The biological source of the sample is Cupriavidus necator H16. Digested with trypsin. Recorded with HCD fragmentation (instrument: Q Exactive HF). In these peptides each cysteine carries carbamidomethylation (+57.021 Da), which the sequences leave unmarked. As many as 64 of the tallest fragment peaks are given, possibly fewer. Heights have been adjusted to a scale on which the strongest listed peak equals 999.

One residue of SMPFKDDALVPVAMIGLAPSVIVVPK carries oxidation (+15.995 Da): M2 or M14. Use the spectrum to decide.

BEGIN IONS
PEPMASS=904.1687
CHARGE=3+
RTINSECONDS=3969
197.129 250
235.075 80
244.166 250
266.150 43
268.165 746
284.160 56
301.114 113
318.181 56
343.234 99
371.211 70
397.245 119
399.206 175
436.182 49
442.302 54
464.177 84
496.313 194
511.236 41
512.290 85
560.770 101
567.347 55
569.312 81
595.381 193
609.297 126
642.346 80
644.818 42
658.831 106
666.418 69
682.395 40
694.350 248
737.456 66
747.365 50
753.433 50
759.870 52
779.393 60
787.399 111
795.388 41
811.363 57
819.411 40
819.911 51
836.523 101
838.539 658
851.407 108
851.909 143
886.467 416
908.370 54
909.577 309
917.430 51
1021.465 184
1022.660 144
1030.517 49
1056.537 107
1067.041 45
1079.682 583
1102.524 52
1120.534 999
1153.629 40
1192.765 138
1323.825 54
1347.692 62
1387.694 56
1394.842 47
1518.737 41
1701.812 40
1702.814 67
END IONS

The observation of b13^2 at 694.350, b9 at 1021.465 and b10 at 1120.534 is consistent with M2 and inconsistent with M14. M2 is the modified position, so the peptide reads SM[Oxidation]PFKDDALVPVAMIGLAPSVIVVPK.

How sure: 0.99
Ion assignments: y2 at 244.166 | y3 at 343.234 | y4 at 442.302 | y8 at 838.539 | y9 at 909.577 | y10 at 1022.660 | y11 at 1079.682 | y12 at 1192.765 | y14 at 1394.842 | b2 at 235.075 | b9 at 1021.465 | b9^2 at 511.236 | b10 at 1120.534 | b10^2 at 560.770 | b11^2 at 609.297 | b12^2 at 658.831 | b13 at 1387.694 | b13^2 at 694.350 | b14 at 1518.737 | b14^2 at 759.870 | b10-CH4SO at 1056.537 | b10-H2O at 1102.524 | VP internal at 197.129 | PSV-H2O internal at 266.150 | PVA internal at 268.165 | PSV internal at 284.160 | PSVI internal at 397.245 | PVAM internal at 399.206 | PSVIV internal at 496.313 | PVAMI internal at 512.290 | PVAMIG internal at 569.312 | PSVIVV internal at 595.381